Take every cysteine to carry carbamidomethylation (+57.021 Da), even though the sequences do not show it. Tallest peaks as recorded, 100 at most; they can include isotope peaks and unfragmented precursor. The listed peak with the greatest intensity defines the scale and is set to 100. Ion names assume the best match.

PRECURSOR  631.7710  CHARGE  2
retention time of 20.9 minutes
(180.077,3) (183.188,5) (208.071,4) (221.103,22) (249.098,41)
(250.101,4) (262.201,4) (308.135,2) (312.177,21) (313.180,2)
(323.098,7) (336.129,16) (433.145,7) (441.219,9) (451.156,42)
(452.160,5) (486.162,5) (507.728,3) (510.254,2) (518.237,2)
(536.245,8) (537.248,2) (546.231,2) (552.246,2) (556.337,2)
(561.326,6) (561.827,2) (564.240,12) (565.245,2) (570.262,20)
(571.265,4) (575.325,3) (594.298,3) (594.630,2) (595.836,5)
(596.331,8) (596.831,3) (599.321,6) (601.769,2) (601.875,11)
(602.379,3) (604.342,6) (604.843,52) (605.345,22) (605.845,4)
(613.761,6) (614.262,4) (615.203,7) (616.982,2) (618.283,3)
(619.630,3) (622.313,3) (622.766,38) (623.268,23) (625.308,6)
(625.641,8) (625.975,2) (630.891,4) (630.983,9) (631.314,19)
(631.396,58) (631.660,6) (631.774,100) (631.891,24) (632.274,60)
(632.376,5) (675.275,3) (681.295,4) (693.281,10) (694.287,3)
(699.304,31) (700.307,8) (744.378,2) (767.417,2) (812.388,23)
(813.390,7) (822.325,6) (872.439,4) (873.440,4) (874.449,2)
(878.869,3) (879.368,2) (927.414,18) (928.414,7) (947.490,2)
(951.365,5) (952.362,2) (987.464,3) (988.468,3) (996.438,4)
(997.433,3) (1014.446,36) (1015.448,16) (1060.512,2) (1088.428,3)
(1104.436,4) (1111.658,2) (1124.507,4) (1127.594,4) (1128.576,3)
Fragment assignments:
mz,ion
312.177,y2
441.219,y3
570.262,y4
699.304,y5
812.388,y6
927.414,y7
1014.446,y8
507.728,y8++
249.098,b2
336.129,b3
451.156,b4
564.240,b5
693.281,b6
822.325,b7
951.365,b8
1088.428,b9
552.246,y4-H2O
681.295,y5-H2O
996.438,y8-H2O
433.145,b4-H2O
546.231,b5-H2O
675.275,b6-H2O
221.103,a2
308.135,a3
536.245,a5
622.766,prec-H2O++
631.774,prec++
250.101,b2 isotope
313.180,y2 isotope
452.160,b4 isotope
537.248,a5 isotope
565.245,b5 isotope
571.265,y4 isotope
623.268,prec-H2O++ isotope
632.274,prec++ isotope
694.287,b6 isotope
700.307,y5 isotope
813.390,y6 isotope
928.414,y7 isotope
952.362,b8 isotope
997.433,y8-H2O isotope
1015.448,y8 isotope
Peptide call: (-17.03)-QHSDLEEEHR, probability 0.99
Backbone bonds with an ion: 8 of 9 | Protein: Golgi integral membrane protein 4 (GOLIM4, O00461) | Precursor neutral mass: 1261.527 Da | Order not fixed by the main ion series: Q1-H2

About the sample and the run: The sample was taken from Homo sapiens. The sample: strain: BT-474; material: cultured breast cancer cells; extract: full proteome, hydrophilic strong anion exchange fractionation; fraction: 19. For digestion, trypsin was used. MS/MS fragmentation: HCD.